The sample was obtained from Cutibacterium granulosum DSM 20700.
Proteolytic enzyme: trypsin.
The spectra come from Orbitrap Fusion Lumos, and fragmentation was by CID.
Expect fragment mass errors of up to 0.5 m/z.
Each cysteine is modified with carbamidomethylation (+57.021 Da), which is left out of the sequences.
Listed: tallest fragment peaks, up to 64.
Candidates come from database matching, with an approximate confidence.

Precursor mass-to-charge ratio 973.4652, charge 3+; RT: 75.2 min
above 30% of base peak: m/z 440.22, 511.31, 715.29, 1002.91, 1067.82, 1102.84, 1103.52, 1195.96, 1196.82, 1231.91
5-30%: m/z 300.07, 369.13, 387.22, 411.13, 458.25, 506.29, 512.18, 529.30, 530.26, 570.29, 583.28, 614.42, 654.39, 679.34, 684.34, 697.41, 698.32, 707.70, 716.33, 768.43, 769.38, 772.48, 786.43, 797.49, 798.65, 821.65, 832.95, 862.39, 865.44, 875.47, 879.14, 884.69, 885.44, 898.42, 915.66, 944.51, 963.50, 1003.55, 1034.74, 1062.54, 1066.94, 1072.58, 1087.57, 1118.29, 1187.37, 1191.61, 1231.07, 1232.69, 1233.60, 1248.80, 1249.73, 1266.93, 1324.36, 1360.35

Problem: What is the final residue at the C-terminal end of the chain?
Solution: Arginine (R)

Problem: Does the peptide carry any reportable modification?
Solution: Yes, it has oxidation on M19.

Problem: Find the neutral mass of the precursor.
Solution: With 1.00728 as the proton mass, (m/z − 1.00728) × 3 = 2917.374 Da.

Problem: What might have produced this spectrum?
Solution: SLADAAWAEFQSVEAAGGM(ox)AAALTGDHVR, probability 99%

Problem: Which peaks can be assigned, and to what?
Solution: 583.28 y5, 684.34 y6, 797.49 y7, 707.70 y15(2+), 821.65 y17(2+), 1002.91 y20(2+), 1066.94 y21(2+), 1102.84 y22(2+), 1195.96 y23(2+), 1231.07 y24(2+), 1266.93 y25(2+), 1324.36 y26(2+), 944.51 y28(3+), 387.22 b4, 458.25 b5, 529.30 b6, 715.29 b7, 786.43 b8, 1062.54 b10, 1118.29 b23(2+), 369.13 b4-18, 440.22 b5-18, 511.31 b6-18, 697.41 b7-18, 768.43 b8-18, 530.26 b6 13C, 698.32 b7-18 13C, 798.65 y7 13C